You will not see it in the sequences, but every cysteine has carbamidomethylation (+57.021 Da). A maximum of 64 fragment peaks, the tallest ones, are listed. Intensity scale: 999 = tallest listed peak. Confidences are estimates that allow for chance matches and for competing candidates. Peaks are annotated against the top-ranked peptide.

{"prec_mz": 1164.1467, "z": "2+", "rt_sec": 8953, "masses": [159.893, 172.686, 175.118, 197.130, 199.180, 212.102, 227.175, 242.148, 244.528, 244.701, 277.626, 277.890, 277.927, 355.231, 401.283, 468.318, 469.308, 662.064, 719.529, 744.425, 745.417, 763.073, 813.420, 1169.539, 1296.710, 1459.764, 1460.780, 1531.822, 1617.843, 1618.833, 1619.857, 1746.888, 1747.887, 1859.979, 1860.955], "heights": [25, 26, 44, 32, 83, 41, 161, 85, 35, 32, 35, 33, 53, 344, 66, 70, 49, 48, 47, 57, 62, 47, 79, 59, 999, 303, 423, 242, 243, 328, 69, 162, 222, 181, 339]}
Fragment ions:
mz,ion
175.118,y1
401.283,y3
744.425,y6
1296.710,y11
1459.764,y12
1617.843,y14
1746.888,y15
1859.979,y16
227.175,b2
355.231,b3
468.318,b4
199.180,a2
212.102,int PN
242.148,int LQ
1747.887,y15 13C
Top candidate: LLQILESAYPNVLEVEDLIR
ID confidence: firm
Modified residues: none
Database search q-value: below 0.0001
Measured neutral mass: 2326.279 Da

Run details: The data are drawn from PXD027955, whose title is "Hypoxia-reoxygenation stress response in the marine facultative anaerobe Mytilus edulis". organism=Mytilus edulis. Conditions of this sample: material: digestive gland mitochondria; extract: phosphoprotein enrichment; treatment: hypoxia-reoxygenation (10 min anoxia, 15 min reoxygenation). The sample was digested using trypsin. Mass spectrometer: Q Exactive.